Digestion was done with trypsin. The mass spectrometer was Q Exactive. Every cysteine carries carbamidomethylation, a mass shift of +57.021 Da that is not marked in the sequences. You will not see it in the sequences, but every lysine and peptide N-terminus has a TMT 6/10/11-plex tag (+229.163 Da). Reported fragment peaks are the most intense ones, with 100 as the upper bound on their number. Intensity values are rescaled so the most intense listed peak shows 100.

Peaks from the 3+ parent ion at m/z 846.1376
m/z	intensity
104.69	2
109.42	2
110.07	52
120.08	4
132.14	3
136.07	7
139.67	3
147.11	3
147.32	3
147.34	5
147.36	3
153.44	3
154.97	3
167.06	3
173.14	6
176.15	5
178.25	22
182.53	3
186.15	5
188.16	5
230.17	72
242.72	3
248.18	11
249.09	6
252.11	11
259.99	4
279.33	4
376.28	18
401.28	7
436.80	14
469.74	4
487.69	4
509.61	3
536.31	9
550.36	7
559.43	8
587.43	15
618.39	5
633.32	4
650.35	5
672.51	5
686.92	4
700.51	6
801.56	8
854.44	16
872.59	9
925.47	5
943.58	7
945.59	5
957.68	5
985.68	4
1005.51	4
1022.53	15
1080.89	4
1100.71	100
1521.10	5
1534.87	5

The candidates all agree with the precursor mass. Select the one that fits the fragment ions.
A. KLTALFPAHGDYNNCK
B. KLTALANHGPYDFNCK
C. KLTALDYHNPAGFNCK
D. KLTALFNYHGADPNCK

Candidate C. Matched b and y fragment ions: 10 for A, 10 for B, 14 for C and 10 for D.

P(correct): 0.99
Labelled peaks:
376.28,y1
536.31,y2
650.35,y3
854.44,y5
925.47,y6
1022.53,y7
587.43,b1
700.51,b2
801.56,b3
401.28,b3^2
872.59,b4
436.80,b4^2
985.68,b5
1100.71,b6
633.32,y3-NH3
559.43,a1
672.51,a2
957.68,a5
252.11,int HN
110.07,Imm-H
230.17,intact tag